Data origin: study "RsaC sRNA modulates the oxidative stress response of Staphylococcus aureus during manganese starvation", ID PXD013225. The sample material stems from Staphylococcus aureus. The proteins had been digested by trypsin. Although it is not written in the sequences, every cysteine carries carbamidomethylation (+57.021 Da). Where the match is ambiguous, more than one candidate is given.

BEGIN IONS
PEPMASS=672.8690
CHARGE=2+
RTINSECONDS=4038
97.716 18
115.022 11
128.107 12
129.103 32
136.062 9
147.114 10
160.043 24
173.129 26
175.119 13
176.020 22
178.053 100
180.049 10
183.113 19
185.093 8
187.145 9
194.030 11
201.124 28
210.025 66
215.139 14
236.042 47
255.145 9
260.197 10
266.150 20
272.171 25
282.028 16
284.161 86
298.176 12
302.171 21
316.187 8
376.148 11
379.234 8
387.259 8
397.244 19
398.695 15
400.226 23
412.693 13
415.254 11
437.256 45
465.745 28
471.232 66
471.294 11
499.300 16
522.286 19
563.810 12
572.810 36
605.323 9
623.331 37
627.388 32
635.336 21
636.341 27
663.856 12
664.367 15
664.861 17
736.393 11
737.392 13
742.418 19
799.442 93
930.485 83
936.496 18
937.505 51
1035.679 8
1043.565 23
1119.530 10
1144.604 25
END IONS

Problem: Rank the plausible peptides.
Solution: VTTLMGDKVQPR
Assignment confidence: near certain
Could also be: none

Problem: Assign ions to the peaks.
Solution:
- y7, 799.442
- b3-H2O, 284.161
- y8, 930.485
- y11(2+), 623.331
- y10(2+), 572.810
- y5, 627.388
- y8(2+), 465.745
- b2, 201.124
- a2, 173.129
- y10, 1144.604
- y2, 272.171
- y3, 400.226
- y9, 1043.565
- b3, 302.171
- b2-H2O, 183.113
- b4-H2O, 397.244
- y9(2+), 522.286
- y6, 742.418
- y4, 499.300
- internal-TL, 215.139
- y1, 175.119
- internal-TTL-H2O, 298.176
- y10-H2O(2+), 563.810
- p-H2O(2+), 663.856
- b4, 415.254
- internal-TL-CO, 187.145
- y2-NH3, 255.145
- internal-TTL, 316.187
- a4, 387.259

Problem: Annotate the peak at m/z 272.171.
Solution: The signal at m/z 272.171 corresponds to y2, namely the last 2 residues (PR), charge 1+.

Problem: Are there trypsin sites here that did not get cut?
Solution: Missed cleavages: 1; C-terminal to K8.

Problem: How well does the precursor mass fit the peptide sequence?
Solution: The calculated value is m/z 672.8688, and the resulting error is +0.2 ppm.